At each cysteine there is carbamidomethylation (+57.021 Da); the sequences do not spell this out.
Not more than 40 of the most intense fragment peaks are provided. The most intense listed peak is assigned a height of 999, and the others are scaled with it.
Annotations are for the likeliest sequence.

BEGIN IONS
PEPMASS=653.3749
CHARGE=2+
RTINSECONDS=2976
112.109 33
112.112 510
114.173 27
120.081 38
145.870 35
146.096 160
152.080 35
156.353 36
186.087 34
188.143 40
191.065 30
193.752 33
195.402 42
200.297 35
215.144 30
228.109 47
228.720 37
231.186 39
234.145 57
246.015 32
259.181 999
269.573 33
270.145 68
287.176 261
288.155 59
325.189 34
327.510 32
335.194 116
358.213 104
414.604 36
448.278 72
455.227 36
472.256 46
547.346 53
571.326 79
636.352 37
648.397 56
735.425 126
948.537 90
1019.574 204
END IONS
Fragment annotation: 234.145 [y2 +SK], 335.194 [y3 +T], 448.278 [y4 +L], 547.346 [y5 +V], 648.397 [y6 +T], 735.425 [y7 +S], 948.537 [y9 +NV], 1019.574 [y10 +A], 287.176 [b2 +[Delta:H(2)C(2)]-FL], 358.213 [b3 +A], 472.256 [b4 +N], 571.326 [b5 +V], 455.227 [b4-NH3], 146.096 [a1], 259.181 [a2], 186.087 [AN internal], 270.145 [VST-H2O internal], 288.155 [VST internal], 120.081 [immonium F]
Call: [Delta:H(2)C(2)]-FLANVSTVLTSK (confidence 85%)
Calculated monoisotopic mass: 1304.7340 Da
Mass error: +1.0 ppm
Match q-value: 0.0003
From protein: Hemoglobin subunit alpha (HBA, P01966)
Residues: 129-140
Organism: Bos taurus
Precursor neutral mass: 1304.735 Da
Stretches of unproven order: F1-L2, S11-K12

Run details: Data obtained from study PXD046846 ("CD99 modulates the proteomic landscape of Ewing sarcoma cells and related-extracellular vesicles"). Material from Homo sapiens was analysed. Experimental condition: strain: TC-71; material: extracellular vesicles from cell culture medium; health: Ewing sarcoma; medium: IMDM with 10% vesicle-depleted fetal bovine serum; time: 24 h conditioning; extract: RIPA lysate, tryptic digest. Proteins were cut into peptides with trypsin. Acquisition instrument: Q Exactive.